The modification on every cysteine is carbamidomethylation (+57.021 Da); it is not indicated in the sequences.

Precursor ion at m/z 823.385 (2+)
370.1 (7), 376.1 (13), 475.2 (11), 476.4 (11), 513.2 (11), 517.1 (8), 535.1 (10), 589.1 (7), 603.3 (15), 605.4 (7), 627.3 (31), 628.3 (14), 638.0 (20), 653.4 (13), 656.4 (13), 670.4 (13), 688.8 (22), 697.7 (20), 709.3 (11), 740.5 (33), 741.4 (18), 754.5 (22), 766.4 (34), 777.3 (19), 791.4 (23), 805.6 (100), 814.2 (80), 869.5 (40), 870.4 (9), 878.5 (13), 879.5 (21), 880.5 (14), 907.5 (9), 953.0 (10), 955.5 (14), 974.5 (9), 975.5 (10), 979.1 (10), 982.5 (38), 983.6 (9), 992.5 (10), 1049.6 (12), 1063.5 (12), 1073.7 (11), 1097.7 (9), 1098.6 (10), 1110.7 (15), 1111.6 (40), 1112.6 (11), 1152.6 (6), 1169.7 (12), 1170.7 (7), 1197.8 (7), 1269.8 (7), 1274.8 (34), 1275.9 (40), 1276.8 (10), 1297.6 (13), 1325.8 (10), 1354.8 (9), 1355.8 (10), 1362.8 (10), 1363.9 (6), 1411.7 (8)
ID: M[+15.9949]SGGWELELNGTEAK[+8.0142]
Estimated confidence: 99%
Not ruled out: n/a
Mods: oxidation on M1 and a heavy SILAC label on K15; Explained intensity: 36%; Taxon: Homo sapiens; Precursor neutral mass: 1644.755 Da; Stretches of unproven order: M1-S2, G11-K15
Interpreted peaks: 513.2 y5 | 517.1 b5-H2O | 535.1 b5 | 627.3 y6 | 628.3 y6 iso1 | 740.5 y7 | 741.4 y7 iso1 | 777.3 b7 | 814.2 prec-H2O²⁺ | 869.5 y8 | 870.4 y8 iso1 | 982.5 y9 | 983.6 y9 iso1 | 1111.6 y10 | 1112.6 y10 iso1 | 1297.6 y11 | 1354.8 y12 | 1411.7 y13

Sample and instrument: The biological material was derived from Homo sapiens. Recorded for this sample: strain: HEK293 Flp-In T-REx; material: GFP-Trap immunoprecipitate from whole-cell extract; treatment: doxycycline induction of GFP-tagged bait; time: 3 h induction; extract: SDS-PAGE gel slices, in-gel trypsin digest; mixed silac conditions: parental control cells (light), GFP-NHP2 (medium), GFP-GAR1 (heavy). Proteins were cut into peptides with trypsin. Mass spectrometer used: LTQ Orbitrap Elite. Fragments were measured at unit resolution, so match them within 0.5 m/z.